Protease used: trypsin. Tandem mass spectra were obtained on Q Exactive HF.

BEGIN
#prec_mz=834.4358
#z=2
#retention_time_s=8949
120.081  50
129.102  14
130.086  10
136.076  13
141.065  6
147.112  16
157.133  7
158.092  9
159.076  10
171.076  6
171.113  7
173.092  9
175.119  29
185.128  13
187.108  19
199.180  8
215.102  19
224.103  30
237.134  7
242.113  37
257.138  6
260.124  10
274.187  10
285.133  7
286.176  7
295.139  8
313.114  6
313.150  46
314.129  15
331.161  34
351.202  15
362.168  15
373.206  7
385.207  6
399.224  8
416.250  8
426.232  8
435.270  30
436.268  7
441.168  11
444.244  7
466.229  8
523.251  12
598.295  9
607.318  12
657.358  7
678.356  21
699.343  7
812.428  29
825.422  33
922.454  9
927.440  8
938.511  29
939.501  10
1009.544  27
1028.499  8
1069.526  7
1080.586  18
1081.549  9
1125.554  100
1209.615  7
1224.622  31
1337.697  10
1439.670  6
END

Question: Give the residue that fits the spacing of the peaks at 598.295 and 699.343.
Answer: With a residue mass of 101.048, threonine (T) matches the gap of 101.048.

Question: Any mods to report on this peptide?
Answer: No modification to report.

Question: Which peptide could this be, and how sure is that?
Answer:
1. ASTAIVPTDITFFER: very strong, 99%

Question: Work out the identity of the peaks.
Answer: 1125.554 y9; 120.081 F immonium; 313.150 b4-H2O; 242.113 b3-H2O; 331.161 b4; 825.422 precursor-H2O(2+); 1224.622 y10; 175.119 y1; 812.428 y6; 185.128 internal AI; 1337.697 y11; 260.124 b3; 159.076 b2; 173.092 internal TA; 598.295 y4; 158.092 y1-NH3; 416.250 a5; 426.232 b5-H2O; 1028.499 y8; 444.244 b5; 373.206 internal STAI; 699.343 y5; 157.133 internal AI-CO; 286.176 internal TAI; 141.065 b2-H2O
Likely also present: AGTGGDEAALFAGDLFR [z=2] - 435.270 y3; 607.318 y5; 678.356 y6; 938.511 y8; 1009.544 y9; 1080.586 y10; 1209.615 y11